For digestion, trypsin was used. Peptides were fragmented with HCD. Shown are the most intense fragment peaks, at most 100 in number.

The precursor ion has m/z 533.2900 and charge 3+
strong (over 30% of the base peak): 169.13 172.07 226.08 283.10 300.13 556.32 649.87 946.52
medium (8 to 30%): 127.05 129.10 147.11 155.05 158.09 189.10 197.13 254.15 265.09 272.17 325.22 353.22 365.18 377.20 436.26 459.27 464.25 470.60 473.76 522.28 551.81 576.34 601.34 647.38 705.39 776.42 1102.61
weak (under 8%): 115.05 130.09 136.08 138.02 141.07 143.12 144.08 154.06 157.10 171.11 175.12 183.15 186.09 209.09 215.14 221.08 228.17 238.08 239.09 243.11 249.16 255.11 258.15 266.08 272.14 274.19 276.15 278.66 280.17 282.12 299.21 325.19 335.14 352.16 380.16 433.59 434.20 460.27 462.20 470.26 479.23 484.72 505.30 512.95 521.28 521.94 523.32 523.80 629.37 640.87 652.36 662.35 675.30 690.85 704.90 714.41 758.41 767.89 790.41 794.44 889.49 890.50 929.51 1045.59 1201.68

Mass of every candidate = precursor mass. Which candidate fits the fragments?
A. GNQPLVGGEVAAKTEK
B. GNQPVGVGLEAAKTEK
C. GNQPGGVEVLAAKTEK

Answer: B, GNQPVGVGLEAAKTEK.

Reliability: 0.99
Fragment matches: 649.87 [y13(2+)] | 172.07 [b2] | 283.10 [b3-NH3] | 946.52 [y9] | 169.13 [int PV-CO] | 300.13 [b3] | 551.81 [y11(2+)] | 155.05 [b2-NH3] | 705.39 [y14-NH3(2+)] | 1102.61 [y11] | 353.22 [int PVGV] | 197.13 [int PV] | 647.38 [y6] | 776.42 [y7] | 254.15 [int PVG] | 377.20 [y3] | 129.10 [y1-H2O] | 473.76 [y9(2+)] | 601.34 [y12(2+)] | 576.34 [y5] | 147.11 [y1] | 505.30 [y4] | 282.12 [b3-H2O] | 704.90 [y14-H2O(2+)] | 154.06 [b2-H2O] | 640.87 [y13-H2O(2+)] | 130.09 [y1-NH3] | 758.41 [y7-H2O] | 243.11 [int NQ] | 143.12 [int GL-CO] | 171.11 [int GL] | 380.16 [b4-NH3] | 272.14 [a3] | 258.15 [y2-H2O] | 144.08 [a2] | 1045.59 [y10] | 1201.68 [y12] | 157.10 [int VG] | 479.23 [b5-NH3] | 325.19 [int QPV] | 276.15 [y2] | 629.37 [y6-H2O]